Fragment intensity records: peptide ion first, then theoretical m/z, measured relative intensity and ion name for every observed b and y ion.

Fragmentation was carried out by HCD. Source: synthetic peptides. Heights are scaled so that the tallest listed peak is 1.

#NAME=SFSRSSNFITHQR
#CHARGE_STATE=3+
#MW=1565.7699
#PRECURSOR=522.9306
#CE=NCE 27
175.119   0.05 "y1"
220.622   0.08 "y3++"
235.108   0.04 "b2"
271.146   0.10 "y4++"
303.178   0.08 "y2"
327.688   0.07 "y5++"
383.678   0.06 "b7++"
401.222   0.05 "y6++"
440.236   0.23 "y3"
457.212   0.15 "b8++"
458.243   0.01 "y7++"
478.241   0.04 "b4"
501.759   0.02 "y8++"
513.754   0.09 "b9++"
541.284   1.00 "y4"
564.278   0.09 "b10++"
565.273   0.02 "b5"
632.807   0.02 "b11++"
652.305   0.04 "b6"
654.368   0.22 "y5"
666.842   0.27 "y11++"
696.836   0.03 "b12++"
740.376   0.03 "y12++"
766.348   0.30 "b7"
801.437   0.04 "y6"
913.416   0.47 "b8"
1026.500   0.06 "b9"
1127.548   0.04 "b10"

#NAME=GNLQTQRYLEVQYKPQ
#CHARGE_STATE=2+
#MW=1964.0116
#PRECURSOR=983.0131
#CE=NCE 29
147.076   0.12 "y1"
172.072   0.07 "b2"
244.129   1.00 "y2"
285.156   0.04 "b3"
372.224   0.25 "y3"
535.287   0.09 "y4"
537.788   0.06 "b9++"
602.309   0.23 "b10++"
651.844   0.14 "b11++"
663.346   0.06 "y5"
715.873   0.17 "b12++"
762.414   0.04 "y6"
797.405   0.13 "b13++"
798.422   0.05 "b7"
861.452   0.05 "b14++"
897.481   0.03 "y14++"
909.979   0.25 "b15++"
961.485   0.06 "b8"
1074.569   0.20 "b9"
1203.612   0.42 "b10"
1302.680   0.54 "b11"
1430.739   0.66 "b12"
1593.802   0.54 "b13"
1721.897   0.59 "b14"

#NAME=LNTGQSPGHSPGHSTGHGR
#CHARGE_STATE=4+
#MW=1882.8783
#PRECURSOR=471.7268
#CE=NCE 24
185.103   0.01 "y3++"
228.134   0.26 "b2"
307.654   0.03 "y6++"
329.182   0.04 "b3"
376.183   0.01 "y7++"
377.180   0.02 "y11+++"
426.221   0.03 "y4"
428.538   0.08 "y13+++"
453.213   0.09 "b14+++"
453.220   0.09 "y9++"
457.548   0.16 "y14+++"
496.736   0.08 "y10++"
500.235   0.06 "y15+++"
519.242   0.29 "y16+++"
527.268   0.05 "y5"
552.924   1.00 "y17+++"
565.266   0.02 "y11++"
590.939   0.35 "y18+++"
593.777   0.03 "y12++"
614.300   0.07 "y6"
642.303   0.29 "y13++"
685.819   0.19 "y14++"
749.848   0.02 "y15++"
778.359   0.11 "y16++"
905.434   0.02 "y9"
992.466   0.01 "y10"

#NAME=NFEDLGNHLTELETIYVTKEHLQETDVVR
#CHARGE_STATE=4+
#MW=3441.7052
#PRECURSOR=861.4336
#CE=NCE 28
175.119   0.32 "y1"
262.119   0.43 "b2"
373.256   0.16 "y3"
391.161   0.17 "b3"
506.188   0.10 "b4"
572.969   0.09 "y14+++"
589.330   0.09 "y5"
677.360   0.08 "y11++"
718.373   0.21 "y6"
727.884   0.37 "y12++"
777.418   0.46 "y13++"
846.432   0.43 "y7"
858.949   1.00 "y14++"
866.434   0.08 "b22+++"
915.491   0.33 "y15++"
927.396   0.08 "b8"
959.516   0.24 "y8"
966.015   0.30 "y16++"
979.849   0.14 "y25+++"
1018.191   0.19 "y26+++"
1030.537   0.26 "y17++"
1061.205   0.28 "y27+++"
1096.575   0.32 "y9"
1151.600   0.16 "y19++"
1202.124   0.27 "y20++"
1225.617   0.27 "y10"
1270.570   0.15 "b11"
1454.760   0.10 "y12"

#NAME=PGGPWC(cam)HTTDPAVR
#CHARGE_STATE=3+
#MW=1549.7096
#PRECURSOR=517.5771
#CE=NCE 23
155.081   0.20 "b2"
175.119   0.14 "y1"
212.103   0.10 "b3"
221.642   0.04 "y4++"
396.666   0.28 "b7++"
442.277   1.00 "y4"
447.190   0.29 "b8++"
448.733   0.15 "y8++"
495.235   0.08 "b5"
497.714   0.05 "b9++"
528.748   0.15 "y9++"
555.227   0.98 "b10++"
658.352   0.27 "y6"
670.314   0.24 "y11++"
698.825   0.32 "y12++"
727.336   0.84 "y13++"
759.400   0.18 "y7"

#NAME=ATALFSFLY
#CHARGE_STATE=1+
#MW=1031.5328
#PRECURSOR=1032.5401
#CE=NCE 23
295.165   0.04 "y2"
357.213   0.13 "b4"
442.234   0.03 "y3"
504.282   0.33 "b5"
591.314   0.37 "b6"
676.334   0.60 "y5"
738.382   1.00 "b7"
789.418   0.20 "y6"
860.455   0.10 "y7"

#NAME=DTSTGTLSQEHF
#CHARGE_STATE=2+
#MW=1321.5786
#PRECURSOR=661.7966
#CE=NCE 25
166.086   0.03 "y1"
217.082   0.45 "b2"
303.145   0.14 "y2"
304.114   0.05 "b3"
405.162   0.06 "b4"
432.188   0.10 "y3"
462.183   0.05 "b5"
510.243   0.08 "y9++"
553.759   0.24 "y10++"
560.246   0.14 "y4"
563.231   0.08 "b6"
647.278   0.74 "y5"
676.315   0.05 "b7"
760.362   0.44 "y6"
763.347   0.03 "b8"
861.410   0.36 "y7"
918.432   1.00 "y8"
1019.479   0.45 "y9"
1106.511   0.43 "y10"

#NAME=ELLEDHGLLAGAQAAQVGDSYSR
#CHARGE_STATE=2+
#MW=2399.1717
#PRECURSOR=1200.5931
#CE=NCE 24
175.119   0.12 "y1"
243.134   0.08 "b2"
262.151   0.10 "y2"
425.214   0.05 "y3"
512.246   0.87 "y4"
600.288   0.09 "b5"
627.273   0.06 "y5"
684.295   0.45 "y6"
737.346   0.44 "b6"
783.363   0.22 "y7"
794.368   0.31 "b7"
900.953   0.71 "y18++"
907.452   0.58 "b8"
911.422   0.26 "y8"
958.466   0.33 "y19++"
982.459   0.27 "y9"
1020.536   0.59 "b9"
1022.988   0.17 "y20++"
1053.496   0.25 "y10"
1079.530   0.33 "y21++"
1091.573   0.76 "b10"
1136.072   0.12 "y22++"
1148.595   0.10 "b11"
1181.555   0.26 "y11"
1219.632   0.29 "b12"
1252.592   0.11 "y12"
1309.613   1.00 "y13"
1347.690   0.14 "b13"
1380.650   0.66 "y14"
1418.727   0.17 "b14"
1489.765   0.08 "b15"
1493.734   0.50 "y15"
1606.818   0.13 "y16"
1617.823   0.13 "b16"
1663.840   0.48 "y17"
1716.891   0.20 "b17"
1800.899   0.09 "y18"
1888.940   0.24 "b19"

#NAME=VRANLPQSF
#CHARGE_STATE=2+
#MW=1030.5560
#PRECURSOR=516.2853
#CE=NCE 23
166.086   0.22 "y1"
253.118   0.68 "y2"
256.177   0.02 "b2"
277.674   0.01 "b5++"
326.200   0.09 "b6++"
381.177   0.02 "y3"
390.230   0.23 "b7++"
433.746   0.44 "b8++"
441.257   0.05 "b4"
478.230   0.53 "y4"
554.341   1.00 "b5"
591.314   0.03 "y5"
651.394   0.04 "b6"
776.394   0.01 "y7"
779.452   0.86 "b7"
866.484   0.21 "b8"

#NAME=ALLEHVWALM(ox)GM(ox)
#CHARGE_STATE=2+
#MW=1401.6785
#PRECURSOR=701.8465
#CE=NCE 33
166.053   0.58 "y1"
185.128   0.16 "b2"
223.075   1.00 "y2"
298.213   0.05 "b3"
370.110   0.62 "y3"
425.235   0.02 "b7++"
427.255   0.03 "b4"
460.753   0.04 "b8++"
483.194   0.16 "y4"
517.295   0.02 "b9++"
554.231   0.10 "y5"
564.314   0.38 "b5"
590.813   0.02 "b10++"
663.382   0.68 "b6"
740.311   0.03 "y6"
849.462   0.33 "b7"
920.499   0.64 "b8"
976.438   0.01 "y8"
1033.583   0.36 "b9"
1105.480   0.01 "y9"
1180.618   0.13 "b10"
1218.565   0.02 "y10"
1237.640   0.04 "b11"